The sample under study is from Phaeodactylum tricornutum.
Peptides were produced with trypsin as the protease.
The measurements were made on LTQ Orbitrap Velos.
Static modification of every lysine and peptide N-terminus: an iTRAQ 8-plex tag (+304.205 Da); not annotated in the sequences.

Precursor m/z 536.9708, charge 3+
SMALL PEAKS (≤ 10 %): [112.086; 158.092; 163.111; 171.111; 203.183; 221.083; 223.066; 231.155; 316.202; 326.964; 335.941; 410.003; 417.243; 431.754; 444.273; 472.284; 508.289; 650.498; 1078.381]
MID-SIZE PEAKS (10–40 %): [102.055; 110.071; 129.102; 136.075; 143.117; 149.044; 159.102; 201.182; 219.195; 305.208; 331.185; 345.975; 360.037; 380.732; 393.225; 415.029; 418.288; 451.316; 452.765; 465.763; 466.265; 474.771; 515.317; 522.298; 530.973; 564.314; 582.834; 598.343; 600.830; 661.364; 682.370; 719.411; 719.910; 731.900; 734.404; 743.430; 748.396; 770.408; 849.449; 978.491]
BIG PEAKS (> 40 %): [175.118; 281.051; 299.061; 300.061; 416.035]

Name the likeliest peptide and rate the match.
#1 RAVETSPFLER: confident

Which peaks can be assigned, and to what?
175.118  y1
661.364  y5
474.771  b6++
515.317  b2-NH3
466.265  b6-NH3++
564.314  y4
380.732  b4++
465.763  b6-H2O++
748.396  y6
849.449  y7
978.491  y8
743.430  b4-NH3
102.055  immonium E
331.185  y5++
417.243  y3
112.086  immonium R-NH3
158.092  y1-NH3

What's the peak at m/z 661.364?
m/z 661.364 = y5; the last 5 residues (PFLER), charge 1+.